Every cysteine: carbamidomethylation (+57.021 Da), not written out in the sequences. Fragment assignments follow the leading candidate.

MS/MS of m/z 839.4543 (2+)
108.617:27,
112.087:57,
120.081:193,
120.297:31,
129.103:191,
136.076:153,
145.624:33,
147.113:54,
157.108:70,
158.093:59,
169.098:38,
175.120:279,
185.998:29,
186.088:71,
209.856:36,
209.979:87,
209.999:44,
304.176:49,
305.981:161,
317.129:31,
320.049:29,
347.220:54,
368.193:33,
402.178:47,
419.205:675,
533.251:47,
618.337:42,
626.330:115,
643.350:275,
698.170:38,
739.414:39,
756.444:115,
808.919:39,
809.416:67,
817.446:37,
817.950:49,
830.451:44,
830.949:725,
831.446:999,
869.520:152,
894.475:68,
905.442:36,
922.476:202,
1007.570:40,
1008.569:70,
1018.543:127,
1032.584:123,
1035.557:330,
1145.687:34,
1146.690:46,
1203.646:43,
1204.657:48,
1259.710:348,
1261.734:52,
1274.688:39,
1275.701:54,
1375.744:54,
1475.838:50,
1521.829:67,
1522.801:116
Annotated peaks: 831.446: prec-17^2 13C, 830.949: prec-17^2, 419.205: b3, 1259.710: y11, 1035.557: b8, 175.120: y1, 643.350: y6, 922.476: b7, 120.081: imm F, 136.076: imm Y, 869.520: y8, 1018.543: b8-17, 1032.584: y9, 756.444: y7, 626.330: y6-17, 157.108: y1-18, 1521.829: y13, 158.093: y1-17, 112.087: imm R-17, 1275.701: b11 13C, 304.176: b2, 1204.657: b10 13C, 402.178: b3-17, 533.251: b4, 1146.690: y10 13C, 830.451: prec-18^2, 1203.646: b10, 1007.570: a8, 739.414: y7-17, 1274.688: b11, 169.098: int PA, 905.442: b7-17, 1145.687: y10, 368.193: int PAAQ
Matches:
- RFDNLYLLPAAQTR [99%]
PTMs: none; Theoretical neutral mass: 1676.8998 Da; Error: -3.4 ppm; Explained intensity: 79%; Bond coverage: 11 of 13; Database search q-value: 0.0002; Source protein: Septum site-determining protein MinD (minD, Q18B12); Position in protein: 79-92; Protein's organism: Clostridioides difficile; Order not shown by the fragments: P9-A10, Q12-T13

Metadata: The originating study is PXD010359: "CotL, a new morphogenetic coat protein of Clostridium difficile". In terms of species, the sample is from Clostridioides difficile 630. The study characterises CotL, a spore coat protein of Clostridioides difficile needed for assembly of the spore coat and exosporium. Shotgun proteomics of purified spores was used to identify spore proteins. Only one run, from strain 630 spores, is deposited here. The sample: strain: 630; material: spores; extract: total spore proteins, urea 8 M. Proteins were cut into peptides with trypsin. MS2 spectra: HCD, acquired on Q Exactive HF.